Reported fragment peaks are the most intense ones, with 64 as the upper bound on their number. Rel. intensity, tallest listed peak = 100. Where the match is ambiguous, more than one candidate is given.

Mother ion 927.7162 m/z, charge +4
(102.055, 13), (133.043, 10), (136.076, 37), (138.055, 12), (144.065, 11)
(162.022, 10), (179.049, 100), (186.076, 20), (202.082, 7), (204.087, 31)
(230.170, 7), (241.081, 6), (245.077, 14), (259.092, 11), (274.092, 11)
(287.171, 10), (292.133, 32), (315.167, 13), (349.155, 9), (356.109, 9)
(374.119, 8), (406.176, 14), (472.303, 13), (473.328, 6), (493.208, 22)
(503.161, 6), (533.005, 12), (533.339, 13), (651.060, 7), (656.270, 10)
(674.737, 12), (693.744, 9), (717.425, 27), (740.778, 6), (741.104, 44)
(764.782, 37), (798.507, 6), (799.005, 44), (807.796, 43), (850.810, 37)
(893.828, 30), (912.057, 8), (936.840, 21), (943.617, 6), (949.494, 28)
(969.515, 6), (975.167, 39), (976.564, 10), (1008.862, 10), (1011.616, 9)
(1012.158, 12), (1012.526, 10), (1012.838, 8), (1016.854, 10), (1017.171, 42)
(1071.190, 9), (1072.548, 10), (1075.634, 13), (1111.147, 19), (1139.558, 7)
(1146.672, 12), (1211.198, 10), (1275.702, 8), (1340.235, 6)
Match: [+229.1629]-K[+229.1629]SPATPQAK[+229.1629]PEGAAGAAAEEEEDEYSGGLC[+57.0215] [0.99]
Monoisotopic mass: 3706.8241 Da
Precursor mass error: +3.1 ppm
Intensity explained: 70%
Bonds covered: 19 of 29
Taxon: Rattus norvegicus
Residues whose order the peaks leave open: K1-T5, P6-K9, P10-E11, G12-A13, D23-E24
Labelled peaks:
(102.055, 13) = E immonium, (133.043, 10) = C(cam) immonium, (136.076, 37) = Y immonium, (138.055, 12) = unknown, (144.065, 11) = unknown
(162.022, 10) = unknown, (179.049, 100) = y1, (186.076, 20) = unknown, (202.082, 7) = internal-SGG, (204.087, 31) = unknown
(230.170, 7) = intact tag, (241.081, 6) = internal-EE-H2O, (245.077, 14) = internal-ED, (259.092, 11) = internal-EE, (274.092, 11) = unknown
(287.171, 10) = unknown, (292.133, 32) = y2, (315.167, 13) = internal-SGGL, (349.155, 9) = y3, (356.109, 9) = internal-EED-H2O
(374.119, 8) = internal-EED, (406.176, 14) = y4, (472.303, 13) = b5²⁺, (473.328, 6) = unknown, (493.208, 22) = y5
(503.161, 6) = internal-EEED, (533.005, 12) = b9³⁺, (533.339, 13) = b9³⁺ M+1, (651.060, 7) = b13³⁺, (656.270, 10) = y6
(674.737, 12) = b14³⁺, (693.744, 9) = b15³⁺, (717.425, 27) = b16³⁺, (740.778, 6) = unknown, (741.104, 44) = b17³⁺
(764.782, 37) = b18³⁺, (798.507, 6) = unknown, (799.005, 44) = b9²⁺, (807.796, 43) = b19³⁺, (850.810, 37) = b20³⁺
(893.828, 30) = b21³⁺, (912.057, 8) = b11²⁺, (936.840, 21) = b22³⁺, (943.617, 6) = unknown, (949.494, 28) = unknown
(969.515, 6) = unknown, (975.167, 39) = unknown, (976.564, 10) = unknown, (1008.862, 10) = unknown, (1011.616, 9) = unknown
(1012.158, 12) = unknown, (1012.526, 10) = unknown, (1012.838, 8) = unknown, (1016.854, 10) = unknown, (1017.171, 42) = unknown
(1071.190, 9) = unknown, (1072.548, 10) = b25³⁺, (1075.634, 13) = b16²⁺, (1111.147, 19) = b17²⁺, (1139.558, 7) = unknown
(1146.672, 12) = b18²⁺, (1211.198, 10) = b19²⁺, (1275.702, 8) = b20²⁺, (1340.235, 6) = b21²⁺

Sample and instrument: The analysed material came from Rattus norvegicus. The peptides result from digestion with trypsin. Spectra were acquired by HCD fragmentation; the instrument was Q Exactive HF.